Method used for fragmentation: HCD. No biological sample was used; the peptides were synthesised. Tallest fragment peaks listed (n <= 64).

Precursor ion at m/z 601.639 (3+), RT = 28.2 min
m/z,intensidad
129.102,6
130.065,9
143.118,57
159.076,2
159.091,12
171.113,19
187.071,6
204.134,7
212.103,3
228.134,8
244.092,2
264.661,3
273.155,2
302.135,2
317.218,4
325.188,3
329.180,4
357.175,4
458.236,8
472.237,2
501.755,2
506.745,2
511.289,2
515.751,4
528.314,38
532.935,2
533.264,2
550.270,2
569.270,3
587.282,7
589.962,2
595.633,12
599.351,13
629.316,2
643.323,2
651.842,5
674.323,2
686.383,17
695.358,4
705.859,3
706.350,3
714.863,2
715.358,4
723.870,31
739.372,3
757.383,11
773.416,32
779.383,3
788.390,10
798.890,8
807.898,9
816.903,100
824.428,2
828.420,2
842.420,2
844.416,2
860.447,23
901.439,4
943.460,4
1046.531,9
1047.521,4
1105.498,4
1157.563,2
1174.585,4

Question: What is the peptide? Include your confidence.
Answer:
- GLGEGSKQWSSSAPNLGK (very strong, 99%)

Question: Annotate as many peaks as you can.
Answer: 816.90 (y16(2+)), 143.12 (a2), 528.31 (y5), 773.42 (y8), 723.87 (y14(2+)), 860.45 (y9), 171.11 (b2), 686.38 (y7), 599.35 (y6), 159.09 (W immonium), 595.63 (precursor-H2O(3+)), 757.38 (b8), 788.39 (y15(2+)), 807.90 (y16-H2O(2+)), 1046.53 (y10), 228.13 (b3), 204.13 (y2), 187.07 (int GE), 129.10 (y1-H2O), 651.84 (y12(2+)), 515.75 (b10(2+)), 1174.59 (y11), 329.18 (a4), 695.36 (y13(2+)), 357.18 (b4), 715.36 (y14-NH3(2+)), 943.46 (b9), 317.22 (y3), 779.38 (y15-H2O(2+)), 264.66 (y5(2+)), 325.19 (int PNL), 739.37 (b8-H2O), 212.10 (int PN), 1157.56 (y11-NH3), 511.29 (y5-NH3), 472.24 (b9(2+)), 714.86 (y14-H2O(2+)), 244.09 (int GEG), 159.08 (int SA), 506.75 (b10-H2O(2+)), 273.16 (int GSK)

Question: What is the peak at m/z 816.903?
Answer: The ion at m/z 816.903 is y16(2+), corresponding to the last 16 residues (GEGSKQWSSSAPNLGK), charge 2+.

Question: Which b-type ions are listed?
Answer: b2, b3, b4, b8, b9 and b10.